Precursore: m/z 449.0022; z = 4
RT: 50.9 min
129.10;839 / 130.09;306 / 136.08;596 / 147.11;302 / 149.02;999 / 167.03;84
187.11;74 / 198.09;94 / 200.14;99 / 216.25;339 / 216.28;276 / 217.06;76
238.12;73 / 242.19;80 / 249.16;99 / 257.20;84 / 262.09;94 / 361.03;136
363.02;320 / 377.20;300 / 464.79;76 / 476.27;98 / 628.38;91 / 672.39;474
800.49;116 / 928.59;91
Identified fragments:
mz,ion
147.11,y1
377.20,y3
476.27,y4
672.39,y6
800.49,y7
928.59,y8
464.79,y8 2+
628.38,y11 2+
262.09,b2
129.10,y1-H2O
130.09,y1-NH3
198.09,b2-CH4SO
242.19,IK internal
257.20,KK internal
136.08,Imm-Y
Interpretation: M[Oxidation]NLYDVIKKPVVTEK - 99%
Modifications: oxidation on M1; Chemical formula: C81H137N19O24S; Theoretical neutral mass: 1791.9805 Da; Mass error: -0.4 ppm; Matched intensity: 59%; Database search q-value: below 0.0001; Measured neutral mass: 1791.980 Da

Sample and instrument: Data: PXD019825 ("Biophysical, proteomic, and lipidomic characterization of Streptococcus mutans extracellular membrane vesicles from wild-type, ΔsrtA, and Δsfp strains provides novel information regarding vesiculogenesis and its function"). Sample origin: Streptococcus mutans serotype C. Bligh and Dyer protein extraction, trypsin/Lys-C digestion, nanoLC on C18 with a 260 min gradient, Q Exactive HF Orbitrap, label-free, data-dependent acquisition. The sample: material: cytoplasmic membrane; medium: Terleckyj defined medium; genotype: sfp deletion. Digested with trypsin. Spectra were acquired on Q Exactive HF.